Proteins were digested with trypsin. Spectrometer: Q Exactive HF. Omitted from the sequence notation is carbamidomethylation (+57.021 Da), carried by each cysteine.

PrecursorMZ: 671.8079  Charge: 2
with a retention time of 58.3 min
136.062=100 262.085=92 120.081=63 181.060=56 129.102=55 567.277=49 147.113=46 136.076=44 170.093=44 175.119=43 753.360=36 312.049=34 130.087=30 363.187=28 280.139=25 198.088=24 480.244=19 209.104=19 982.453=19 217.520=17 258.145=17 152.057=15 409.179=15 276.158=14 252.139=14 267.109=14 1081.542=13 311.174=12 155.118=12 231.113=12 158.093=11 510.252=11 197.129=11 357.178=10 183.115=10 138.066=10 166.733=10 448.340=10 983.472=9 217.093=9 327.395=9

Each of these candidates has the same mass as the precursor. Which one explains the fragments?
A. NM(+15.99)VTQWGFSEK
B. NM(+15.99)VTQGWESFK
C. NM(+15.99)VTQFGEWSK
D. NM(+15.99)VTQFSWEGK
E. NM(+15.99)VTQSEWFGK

A. The matched b and y ions number 9 for A, 6 for B, 5 for C, 5 for D and 5 for E.

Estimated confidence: firm, 99%
Peaks accounted for: 120.081 (Imm-F) | 129.102 (y1-H2O) | 130.087 (y1-NH3) | 147.113 (y1) | 198.088 (b2-CH4SO) | 258.145 (y2-H2O) | 262.085 (b2) | 276.158 (y2) | 363.187 (y3) | 510.252 (y4) | 567.277 (y5) | 753.360 (y6) | 982.453 (y8) | 1081.542 (y9)